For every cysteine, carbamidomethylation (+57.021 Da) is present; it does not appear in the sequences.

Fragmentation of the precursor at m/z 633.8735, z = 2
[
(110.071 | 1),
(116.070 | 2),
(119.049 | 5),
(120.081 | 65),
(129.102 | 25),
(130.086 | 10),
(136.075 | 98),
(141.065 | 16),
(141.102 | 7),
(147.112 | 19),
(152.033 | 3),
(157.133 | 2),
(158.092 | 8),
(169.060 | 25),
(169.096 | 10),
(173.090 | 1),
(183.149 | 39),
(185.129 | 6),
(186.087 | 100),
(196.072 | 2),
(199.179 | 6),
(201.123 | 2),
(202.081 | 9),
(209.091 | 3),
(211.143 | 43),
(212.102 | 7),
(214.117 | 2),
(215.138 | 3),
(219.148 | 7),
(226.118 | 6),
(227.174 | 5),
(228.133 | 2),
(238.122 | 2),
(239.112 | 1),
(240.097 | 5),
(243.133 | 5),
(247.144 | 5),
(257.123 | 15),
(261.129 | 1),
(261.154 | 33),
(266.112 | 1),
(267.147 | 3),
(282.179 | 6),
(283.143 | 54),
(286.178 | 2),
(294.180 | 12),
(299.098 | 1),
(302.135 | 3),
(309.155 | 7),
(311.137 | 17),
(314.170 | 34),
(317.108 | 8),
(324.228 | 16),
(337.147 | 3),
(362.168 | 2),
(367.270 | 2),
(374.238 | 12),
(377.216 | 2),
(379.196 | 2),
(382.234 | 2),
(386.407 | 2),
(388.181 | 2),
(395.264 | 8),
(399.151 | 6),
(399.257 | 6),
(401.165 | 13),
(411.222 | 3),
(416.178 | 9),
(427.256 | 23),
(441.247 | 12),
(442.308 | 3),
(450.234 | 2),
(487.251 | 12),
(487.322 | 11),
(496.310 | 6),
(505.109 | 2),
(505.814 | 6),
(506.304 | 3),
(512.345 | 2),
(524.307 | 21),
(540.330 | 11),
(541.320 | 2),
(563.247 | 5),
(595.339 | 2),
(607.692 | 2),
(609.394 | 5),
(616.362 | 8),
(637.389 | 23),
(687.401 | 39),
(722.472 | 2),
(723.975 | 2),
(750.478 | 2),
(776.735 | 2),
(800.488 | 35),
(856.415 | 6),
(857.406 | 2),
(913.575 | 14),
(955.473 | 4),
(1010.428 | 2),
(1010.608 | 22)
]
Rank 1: ANAPLIAELINK (prob. 99%)
Modifications: none
Intensity explained: 44%
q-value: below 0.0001
Protein: Hemerythrin-like domain-containing protein (HMPREF9195_01117, A0AA87NMS1)
Fragment assignments:
186.087: b2+
687.401: y6+
800.488: y7+
314.170: IAE internal
261.154: y2+
129.102: y1-H2O+
169.060: b2-NH3+
427.256: LIAE internal
637.389: PLIAEL internal
524.307: PLIAE internal
147.112: y1+
324.228: PLI internal
257.123: b3+
913.575: y8+
374.238: y3+
487.322: y4+
130.086: y1-NH3+
158.092: a2+
395.264: APLI internal
616.362: y5+
282.179: APL internal
505.814: y9++
240.097: b3-NH3+
337.147: b4-NH3+
450.234: b5-NH3+
239.112: b3-H2O+

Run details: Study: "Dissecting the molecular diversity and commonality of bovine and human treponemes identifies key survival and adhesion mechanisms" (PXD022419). Sample details: material: cell pellet. The peptides result from digestion with trypsin. MS used: Q Exactive.